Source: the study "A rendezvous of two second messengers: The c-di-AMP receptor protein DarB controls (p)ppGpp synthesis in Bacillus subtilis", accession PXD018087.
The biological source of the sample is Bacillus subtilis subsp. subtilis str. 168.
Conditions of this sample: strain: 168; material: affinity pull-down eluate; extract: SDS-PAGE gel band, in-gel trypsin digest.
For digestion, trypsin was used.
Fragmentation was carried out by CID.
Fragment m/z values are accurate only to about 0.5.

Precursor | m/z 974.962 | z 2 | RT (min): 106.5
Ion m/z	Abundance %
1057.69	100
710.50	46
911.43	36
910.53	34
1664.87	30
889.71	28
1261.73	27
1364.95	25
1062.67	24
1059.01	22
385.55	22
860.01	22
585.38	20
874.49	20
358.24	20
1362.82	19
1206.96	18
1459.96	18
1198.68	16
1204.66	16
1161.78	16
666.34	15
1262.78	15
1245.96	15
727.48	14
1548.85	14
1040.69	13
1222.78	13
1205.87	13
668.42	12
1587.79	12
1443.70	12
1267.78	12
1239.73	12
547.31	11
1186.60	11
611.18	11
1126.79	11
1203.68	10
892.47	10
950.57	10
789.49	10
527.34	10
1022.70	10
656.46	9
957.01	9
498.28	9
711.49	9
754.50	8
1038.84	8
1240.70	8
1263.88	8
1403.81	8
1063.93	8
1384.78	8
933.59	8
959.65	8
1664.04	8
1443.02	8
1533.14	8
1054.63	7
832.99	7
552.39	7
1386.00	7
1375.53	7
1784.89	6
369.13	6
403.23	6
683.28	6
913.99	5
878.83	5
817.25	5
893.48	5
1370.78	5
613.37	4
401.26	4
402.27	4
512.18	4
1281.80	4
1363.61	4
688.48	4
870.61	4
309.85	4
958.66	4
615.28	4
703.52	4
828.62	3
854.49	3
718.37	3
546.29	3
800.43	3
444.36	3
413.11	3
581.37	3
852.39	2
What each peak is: 1057.69 is y9; 710.50 is y6; 910.53 is y8; 1261.73 is y11; 874.49 is b9-H2O; 358.24 is y3-NH3; 1362.82 is y12; 1459.96 is b14; 1204.66 is y10; 1262.78 is y11 M+1; 727.48 is b8-H2O; 1548.85 is y14; 1040.69 is y9-NH3; 1239.73 is b12; 547.31 is y5; 1126.79 is b11; 892.47 is b9; 711.49 is y6 M+1; 1240.70 is b12 M+1; 1384.78 is b13-H2O; 1664.04 is y15; 1784.89 is b17-H2O; 401.26 is b4; 688.48 is b7
Assignment: TALDGETGFFSLYGDVEK [99%]
Theoretical neutral mass: 1947.9102 Da | Intensity explained: 39% | Observed mass: 1947.909 Da